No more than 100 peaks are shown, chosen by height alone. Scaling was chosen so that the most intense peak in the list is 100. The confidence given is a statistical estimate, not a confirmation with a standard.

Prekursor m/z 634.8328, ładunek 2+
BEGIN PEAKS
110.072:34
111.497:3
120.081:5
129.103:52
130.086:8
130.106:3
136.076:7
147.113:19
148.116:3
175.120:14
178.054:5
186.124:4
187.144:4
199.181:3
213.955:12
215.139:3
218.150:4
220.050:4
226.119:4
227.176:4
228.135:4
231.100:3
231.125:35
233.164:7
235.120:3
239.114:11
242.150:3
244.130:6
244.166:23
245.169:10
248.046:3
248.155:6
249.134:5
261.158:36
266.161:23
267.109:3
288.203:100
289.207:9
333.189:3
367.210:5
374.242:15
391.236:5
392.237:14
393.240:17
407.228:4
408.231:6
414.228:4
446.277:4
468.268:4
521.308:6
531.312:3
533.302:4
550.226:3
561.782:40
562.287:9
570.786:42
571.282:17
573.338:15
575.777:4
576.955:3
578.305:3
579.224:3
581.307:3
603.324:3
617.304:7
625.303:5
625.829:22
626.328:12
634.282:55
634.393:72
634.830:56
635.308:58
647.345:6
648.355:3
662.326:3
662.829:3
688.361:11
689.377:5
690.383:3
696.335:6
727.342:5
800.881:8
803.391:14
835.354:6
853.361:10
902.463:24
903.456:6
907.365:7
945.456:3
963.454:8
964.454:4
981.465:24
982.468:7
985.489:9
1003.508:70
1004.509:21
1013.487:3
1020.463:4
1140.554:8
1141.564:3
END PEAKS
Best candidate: KHTVDDGLDIR
ID confidence: 0.99
Formula: C53H89N17O19
Calculated monoisotopic mass: 1267.6521 Da
Mass error: -0.8 ppm
Share of listed intensity explained: 49%
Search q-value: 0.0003
Organism: Danio rerio
Peak assignments: imm. H at 110.072 | y1 at 175.120 | int(HT) at 239.114 | b2-H2O at 248.155 | b2-NH3 at 249.134 | b2 at 266.161 | y2 at 288.203 | y2 iso1 at 289.207 | b3 at 367.210 | y10-H2O^2 at 561.782 | y10-H2O^2 iso1 at 562.287 | y10^2 at 570.786 | y10^2 iso1 at 571.282 | y5 at 573.338 | b5 at 581.307 | parent-H2O^2 at 625.829 | parent-H2O^2 iso1 at 626.328 | parent^2 at 634.830 | y6 at 688.361 | b6 at 696.335 | y7 at 803.391 | y8 at 902.463 | b9-H2O at 963.454 | b9-H2O iso1 at 964.454 | b9 at 981.465 | b9 iso1 at 982.468 | y9-H2O at 985.489 | y9 at 1003.508 | y9 iso1 at 1004.509 | y10 at 1140.554 | y10 iso1 at 1141.564

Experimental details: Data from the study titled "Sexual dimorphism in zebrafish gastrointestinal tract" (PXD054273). Sample from Danio rerio. The sample: material: gastrointestinal tract. Digest: trypsin. Mass spectrometer Q Exactive HF, fragmentation HCD.